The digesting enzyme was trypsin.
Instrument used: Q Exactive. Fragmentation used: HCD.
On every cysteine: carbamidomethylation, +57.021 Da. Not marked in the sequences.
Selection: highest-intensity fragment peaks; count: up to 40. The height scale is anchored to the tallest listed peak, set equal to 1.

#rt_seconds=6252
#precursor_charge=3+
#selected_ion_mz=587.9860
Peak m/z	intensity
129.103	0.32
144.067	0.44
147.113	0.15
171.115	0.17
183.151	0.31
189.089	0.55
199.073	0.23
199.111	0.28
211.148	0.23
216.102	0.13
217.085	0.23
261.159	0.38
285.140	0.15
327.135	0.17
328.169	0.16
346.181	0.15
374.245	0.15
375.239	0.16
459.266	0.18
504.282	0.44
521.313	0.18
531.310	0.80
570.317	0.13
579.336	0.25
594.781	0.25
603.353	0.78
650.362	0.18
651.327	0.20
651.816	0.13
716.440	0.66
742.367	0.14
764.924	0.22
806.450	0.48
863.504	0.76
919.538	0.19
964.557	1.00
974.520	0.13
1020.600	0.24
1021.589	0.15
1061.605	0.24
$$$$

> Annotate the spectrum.
147.113  y1 +K
261.159  y2 +N
374.245  y3 +L
521.313  y4 +F
650.362  y5 +E
806.450  y7 +GV
919.538  y8 +I
217.085  b2 +DT
742.367  b6
129.103  y1-H2O
570.317  y10-H2O²⁺
764.924  y13-NH3²⁺
199.073  b2-H2O
327.135  b3-H2O
189.089  a2

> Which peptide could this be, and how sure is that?
  DTQLFHTIGVEFLNK (confidence 99%)

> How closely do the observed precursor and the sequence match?
The mass error is +15.0 ppm, as the calculated m/z is 587.9772.